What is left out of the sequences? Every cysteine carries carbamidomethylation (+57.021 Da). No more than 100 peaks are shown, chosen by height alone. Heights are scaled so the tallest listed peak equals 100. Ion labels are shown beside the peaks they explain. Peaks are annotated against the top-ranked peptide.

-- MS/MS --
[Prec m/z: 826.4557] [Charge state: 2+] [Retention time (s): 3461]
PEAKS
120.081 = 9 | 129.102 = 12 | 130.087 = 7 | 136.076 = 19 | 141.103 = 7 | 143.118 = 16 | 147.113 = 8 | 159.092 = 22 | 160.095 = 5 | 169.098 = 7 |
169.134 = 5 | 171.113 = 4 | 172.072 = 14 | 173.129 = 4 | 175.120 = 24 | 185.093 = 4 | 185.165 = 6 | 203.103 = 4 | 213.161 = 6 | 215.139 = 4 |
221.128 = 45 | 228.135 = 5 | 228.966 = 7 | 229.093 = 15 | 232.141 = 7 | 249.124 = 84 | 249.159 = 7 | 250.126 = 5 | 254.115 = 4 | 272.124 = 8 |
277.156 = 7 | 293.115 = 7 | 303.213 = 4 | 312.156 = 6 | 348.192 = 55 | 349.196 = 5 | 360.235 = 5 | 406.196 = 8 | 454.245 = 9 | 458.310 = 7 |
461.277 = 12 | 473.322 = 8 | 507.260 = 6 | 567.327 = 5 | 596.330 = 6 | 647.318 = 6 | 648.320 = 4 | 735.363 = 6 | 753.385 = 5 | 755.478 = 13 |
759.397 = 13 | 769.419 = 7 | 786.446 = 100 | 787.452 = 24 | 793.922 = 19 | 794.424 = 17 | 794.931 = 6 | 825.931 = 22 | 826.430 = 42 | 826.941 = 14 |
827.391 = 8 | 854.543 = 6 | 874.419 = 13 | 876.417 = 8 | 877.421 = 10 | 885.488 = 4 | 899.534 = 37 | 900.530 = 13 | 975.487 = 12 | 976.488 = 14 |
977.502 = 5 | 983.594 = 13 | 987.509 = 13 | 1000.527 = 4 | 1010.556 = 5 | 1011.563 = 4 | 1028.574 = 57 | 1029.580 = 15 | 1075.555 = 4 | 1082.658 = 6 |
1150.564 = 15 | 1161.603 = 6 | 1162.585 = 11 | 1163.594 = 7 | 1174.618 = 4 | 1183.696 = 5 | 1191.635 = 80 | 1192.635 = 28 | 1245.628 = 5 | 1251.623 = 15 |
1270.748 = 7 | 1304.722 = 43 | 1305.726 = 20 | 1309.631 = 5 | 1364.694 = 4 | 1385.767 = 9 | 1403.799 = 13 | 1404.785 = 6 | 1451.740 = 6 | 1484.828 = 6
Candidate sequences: none found
Neutral mass: 1650.897 Da

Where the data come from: Experimental condition: organism: Metallosphaera javensis; material: whole cells; treatment: none (host monoculture). Digest: trypsin. Mass spectrometer Orbitrap Exploris 480, fragmentation HCD.